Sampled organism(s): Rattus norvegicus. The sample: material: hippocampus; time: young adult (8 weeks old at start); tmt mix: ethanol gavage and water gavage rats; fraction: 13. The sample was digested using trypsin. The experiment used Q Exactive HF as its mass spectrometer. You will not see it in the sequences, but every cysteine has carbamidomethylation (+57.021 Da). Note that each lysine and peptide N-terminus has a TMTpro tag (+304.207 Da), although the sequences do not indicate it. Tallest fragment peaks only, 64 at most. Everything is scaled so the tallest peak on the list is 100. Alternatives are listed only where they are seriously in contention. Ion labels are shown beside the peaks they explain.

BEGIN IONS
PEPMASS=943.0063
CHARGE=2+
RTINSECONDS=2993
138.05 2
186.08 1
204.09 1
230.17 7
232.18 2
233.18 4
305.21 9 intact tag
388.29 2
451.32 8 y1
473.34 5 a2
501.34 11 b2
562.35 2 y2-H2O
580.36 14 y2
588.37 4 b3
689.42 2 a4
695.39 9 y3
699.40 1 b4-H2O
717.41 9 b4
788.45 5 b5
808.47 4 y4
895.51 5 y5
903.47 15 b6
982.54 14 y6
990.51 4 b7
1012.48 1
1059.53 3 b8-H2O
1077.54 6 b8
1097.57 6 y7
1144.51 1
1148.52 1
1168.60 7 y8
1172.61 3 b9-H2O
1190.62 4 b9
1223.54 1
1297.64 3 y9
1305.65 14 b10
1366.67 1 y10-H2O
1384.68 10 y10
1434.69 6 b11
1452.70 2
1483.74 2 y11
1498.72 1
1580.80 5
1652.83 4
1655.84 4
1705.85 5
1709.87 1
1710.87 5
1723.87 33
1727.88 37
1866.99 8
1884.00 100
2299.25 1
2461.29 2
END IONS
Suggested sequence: PVSEADSSIDEK 99%
Mods: only the fixed ones
Error: +0.4 ppm
Matched intensity: 44%
Backbone bonds with an ion: 11 of 11
Protein: Microtubule-associated protein 2 (Map2, P15146)
Precursor neutral mass: 1883.998 Da
Cleavage: one end was not made by the enzyme